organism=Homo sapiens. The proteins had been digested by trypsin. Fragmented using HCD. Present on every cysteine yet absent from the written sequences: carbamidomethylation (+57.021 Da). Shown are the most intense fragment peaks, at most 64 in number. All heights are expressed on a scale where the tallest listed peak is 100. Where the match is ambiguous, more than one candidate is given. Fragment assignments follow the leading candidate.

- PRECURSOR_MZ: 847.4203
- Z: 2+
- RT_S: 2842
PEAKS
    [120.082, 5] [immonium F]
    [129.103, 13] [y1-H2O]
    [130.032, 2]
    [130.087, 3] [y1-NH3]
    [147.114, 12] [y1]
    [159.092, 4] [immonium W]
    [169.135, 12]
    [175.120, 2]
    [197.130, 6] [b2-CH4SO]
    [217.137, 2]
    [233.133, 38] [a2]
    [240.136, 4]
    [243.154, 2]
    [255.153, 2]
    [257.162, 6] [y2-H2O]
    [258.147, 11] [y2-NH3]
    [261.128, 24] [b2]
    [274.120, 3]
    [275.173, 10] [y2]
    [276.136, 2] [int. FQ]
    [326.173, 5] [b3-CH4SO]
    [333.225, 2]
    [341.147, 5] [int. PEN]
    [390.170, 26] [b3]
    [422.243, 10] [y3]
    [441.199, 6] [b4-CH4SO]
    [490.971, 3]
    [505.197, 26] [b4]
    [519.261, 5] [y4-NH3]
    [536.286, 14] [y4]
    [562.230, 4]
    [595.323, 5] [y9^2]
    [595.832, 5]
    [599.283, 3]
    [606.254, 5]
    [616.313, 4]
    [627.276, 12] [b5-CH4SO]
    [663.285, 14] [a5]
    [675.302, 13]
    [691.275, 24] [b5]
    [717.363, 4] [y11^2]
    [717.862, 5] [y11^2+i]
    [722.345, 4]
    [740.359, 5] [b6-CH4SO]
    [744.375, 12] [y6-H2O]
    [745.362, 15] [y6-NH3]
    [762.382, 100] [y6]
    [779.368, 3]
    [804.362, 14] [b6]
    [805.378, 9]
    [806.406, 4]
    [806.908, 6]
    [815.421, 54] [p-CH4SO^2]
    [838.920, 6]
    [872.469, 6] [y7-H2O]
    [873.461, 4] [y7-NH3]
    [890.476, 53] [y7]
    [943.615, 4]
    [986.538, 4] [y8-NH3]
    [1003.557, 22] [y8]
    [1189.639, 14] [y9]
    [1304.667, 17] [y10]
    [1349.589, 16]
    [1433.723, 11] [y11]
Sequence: M(+15.99)LEDWIKPENFQK (0.99)
Chemical formula: C77H116N18O23S; Calculated monoisotopic mass: 1692.8181 Da; Intensity explained: 84%; Species: Homo sapiens